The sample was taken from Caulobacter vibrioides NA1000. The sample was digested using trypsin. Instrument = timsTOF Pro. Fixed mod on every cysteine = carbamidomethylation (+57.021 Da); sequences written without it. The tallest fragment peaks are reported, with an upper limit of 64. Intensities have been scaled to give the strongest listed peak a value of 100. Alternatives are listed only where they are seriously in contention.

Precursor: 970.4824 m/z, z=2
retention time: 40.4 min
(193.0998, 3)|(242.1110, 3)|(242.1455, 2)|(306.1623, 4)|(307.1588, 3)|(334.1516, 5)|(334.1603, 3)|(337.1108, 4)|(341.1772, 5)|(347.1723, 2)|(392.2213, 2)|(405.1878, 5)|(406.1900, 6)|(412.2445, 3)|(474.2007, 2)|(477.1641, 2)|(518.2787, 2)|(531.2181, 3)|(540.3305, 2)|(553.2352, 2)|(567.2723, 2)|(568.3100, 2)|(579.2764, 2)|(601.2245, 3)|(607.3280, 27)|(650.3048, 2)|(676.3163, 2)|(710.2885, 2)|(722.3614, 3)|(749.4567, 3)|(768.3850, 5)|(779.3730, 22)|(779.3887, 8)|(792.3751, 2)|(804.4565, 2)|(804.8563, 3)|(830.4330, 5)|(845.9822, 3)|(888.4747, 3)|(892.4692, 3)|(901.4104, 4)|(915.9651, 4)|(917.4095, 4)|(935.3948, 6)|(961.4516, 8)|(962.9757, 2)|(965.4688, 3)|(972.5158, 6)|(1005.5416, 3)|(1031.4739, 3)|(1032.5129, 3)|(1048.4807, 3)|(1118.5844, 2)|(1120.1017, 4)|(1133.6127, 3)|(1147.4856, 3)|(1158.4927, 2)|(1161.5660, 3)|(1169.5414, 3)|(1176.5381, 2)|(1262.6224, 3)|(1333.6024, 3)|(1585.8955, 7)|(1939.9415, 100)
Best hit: FWALCEQLIGDPTPHR, 99%
Theoretical neutral mass: 1938.9411 Da
Mass error: +4.7 ppm
Intensity explained: 62%
Bonds covered: 10 of 15
Protein match: Zinc metalloprotease (CCNA_00251, A0A0H3C5H5)
Location: 209-224
Protein's organism: Caulobacter vibrioides
Fragment matches: 607.3280 is y5 | 722.3614 is y6 | 779.3730 is y7 | 892.4692 is y8 | 1005.5416 is y9 | 1133.6127 is y10 | 1262.6224 is y11 | 768.3850 is y13²⁺ | 334.1516 is b2 | 405.1878 is b3 | 518.2787 is b4 | 935.3948 is b7 | 1048.4807 is b8 | 1161.5660 is b9 | 1333.6024 is b11 | 917.4095 is b7-H2O | 1031.4739 is b8-NH3 | 306.1623 is a2 | 961.4516 is precursor-H2O²⁺ | 1939.9415 is precursor | 474.2007 is internal-ALCE | 531.2181 is internal-LCEQ